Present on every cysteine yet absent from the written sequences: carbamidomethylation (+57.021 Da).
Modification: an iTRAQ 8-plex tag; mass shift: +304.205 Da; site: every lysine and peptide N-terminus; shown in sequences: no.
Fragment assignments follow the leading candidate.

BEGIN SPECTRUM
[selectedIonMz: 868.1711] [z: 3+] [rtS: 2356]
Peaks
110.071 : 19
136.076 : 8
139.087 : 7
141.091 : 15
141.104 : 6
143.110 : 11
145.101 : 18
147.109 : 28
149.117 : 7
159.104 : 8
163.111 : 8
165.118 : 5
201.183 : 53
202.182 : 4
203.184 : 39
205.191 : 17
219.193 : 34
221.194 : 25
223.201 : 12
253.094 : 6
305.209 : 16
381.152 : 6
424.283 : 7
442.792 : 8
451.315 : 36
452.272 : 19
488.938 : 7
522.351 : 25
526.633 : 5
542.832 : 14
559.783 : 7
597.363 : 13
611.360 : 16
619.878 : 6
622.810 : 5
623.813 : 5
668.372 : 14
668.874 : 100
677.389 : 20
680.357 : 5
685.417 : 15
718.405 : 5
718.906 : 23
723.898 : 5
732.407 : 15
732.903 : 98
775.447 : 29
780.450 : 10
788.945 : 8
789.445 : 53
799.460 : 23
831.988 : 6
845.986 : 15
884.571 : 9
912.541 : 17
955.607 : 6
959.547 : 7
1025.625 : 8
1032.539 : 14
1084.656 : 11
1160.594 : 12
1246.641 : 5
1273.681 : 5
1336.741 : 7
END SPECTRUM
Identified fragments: 110.07 = immonium H; 136.08 = immonium Y; 253.09 = int. HD; 305.21 = cleaved tag; 381.15 = int. HDQ; 424.28 = a1; 442.79 = b2(2+); 451.32 = y1; 522.35 = y2; 542.83 = b4(2+); 611.36 = b5(2+); 668.87 = b6(2+); 685.42 = y3; 723.90 = b7-H2O(2+); 732.90 = b7(2+); 789.45 = b8(2+); 799.46 = y4; 845.99 = b9(2+); 884.57 = b2; 912.54 = y5; 955.61 = b3; 959.55 = b11(2+); 1025.63 = y6; 1084.66 = b4; 1336.74 = b6
Best candidate: FKAEHDQLLLNYAK
How sure: confident
Other candidates: none
Molecular formula: C99[13C]21H192N29[15N]3O31; Calculated monoisotopic mass: 2601.5047 Da; Mass error: -5.1 ppm; Share of listed intensity explained: 50%; Backbone bonds with an ion: 12 of 13; Order not shown by the fragments: F1-K2

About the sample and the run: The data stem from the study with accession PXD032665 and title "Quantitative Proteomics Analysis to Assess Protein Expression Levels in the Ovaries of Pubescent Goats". Biological source: Capra hircus. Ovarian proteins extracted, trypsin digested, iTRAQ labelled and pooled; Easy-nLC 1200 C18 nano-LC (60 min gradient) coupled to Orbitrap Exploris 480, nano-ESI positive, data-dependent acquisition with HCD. The sample: strain: Anhui white goat; material: ovary; itraq mix: prepubertal and pubertal ovaries. The digesting enzyme was trypsin.